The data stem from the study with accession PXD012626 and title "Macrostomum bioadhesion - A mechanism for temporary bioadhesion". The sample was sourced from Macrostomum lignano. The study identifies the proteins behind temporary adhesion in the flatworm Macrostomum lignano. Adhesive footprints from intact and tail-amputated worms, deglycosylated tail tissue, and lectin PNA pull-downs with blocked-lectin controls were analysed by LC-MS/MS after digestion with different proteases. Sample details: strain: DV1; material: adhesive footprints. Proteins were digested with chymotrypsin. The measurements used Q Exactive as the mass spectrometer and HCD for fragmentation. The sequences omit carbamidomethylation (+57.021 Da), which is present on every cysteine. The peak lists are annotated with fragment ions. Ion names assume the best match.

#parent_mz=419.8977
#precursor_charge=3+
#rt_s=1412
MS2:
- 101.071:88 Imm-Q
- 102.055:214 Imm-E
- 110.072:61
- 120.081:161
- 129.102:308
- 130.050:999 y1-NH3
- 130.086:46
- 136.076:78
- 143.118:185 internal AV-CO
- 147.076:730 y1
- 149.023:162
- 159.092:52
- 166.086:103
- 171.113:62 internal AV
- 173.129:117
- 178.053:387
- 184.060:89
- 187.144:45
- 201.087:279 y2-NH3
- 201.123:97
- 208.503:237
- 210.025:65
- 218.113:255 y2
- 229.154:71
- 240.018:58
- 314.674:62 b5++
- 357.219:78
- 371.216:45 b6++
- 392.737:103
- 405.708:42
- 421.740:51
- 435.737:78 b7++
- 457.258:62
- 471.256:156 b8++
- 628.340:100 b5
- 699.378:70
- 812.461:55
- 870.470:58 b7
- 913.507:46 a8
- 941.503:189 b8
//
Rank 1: KRVEDIEAVAQ
Confidence in the match: 99%
Lower-ranked matches: nothing close
Monoisotopic mass: 1256.6725 Da
Precursor mass error: -0.9 ppm
Backbone bonds with an ion: 6 of 10
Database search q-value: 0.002
Order not shown by the fragments: K1-D5